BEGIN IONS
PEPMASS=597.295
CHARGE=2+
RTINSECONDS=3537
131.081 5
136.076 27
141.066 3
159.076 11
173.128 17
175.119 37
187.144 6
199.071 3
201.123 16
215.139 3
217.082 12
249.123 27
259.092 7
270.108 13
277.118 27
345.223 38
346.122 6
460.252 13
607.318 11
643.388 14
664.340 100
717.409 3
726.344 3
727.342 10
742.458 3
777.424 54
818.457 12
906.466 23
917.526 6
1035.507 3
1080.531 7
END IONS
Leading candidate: ASEELGFDLGR
Confidence: 0.99
Formula: C51H80N14O19 | Calculated mass: 1192.5724 Da | Matched intensity: 65% | Bond coverage: 8 of 10 | Measured neutral mass: 1192.575 Da
Explained peaks: a2 (131.081), b2-H2O (141.066), b2 (159.076), y1 (175.119), internal SE-H2O (199.071), internal SE (217.082), internal EE (259.092), b3-H2O (270.108), y3 (345.223), internal SEE (346.122), y4 (460.252), y5 (607.318), y6 (664.340), y7 (777.424), y8 (906.466), y9 (1035.507)

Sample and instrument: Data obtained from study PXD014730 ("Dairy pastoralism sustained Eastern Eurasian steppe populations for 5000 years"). Sample details: organism: Homo sapiens (ancient); material: dental calculus; extract: demineralized, SP3 protein extraction. Digestion enzyme: trypsin. Source instrument: Q Exactive.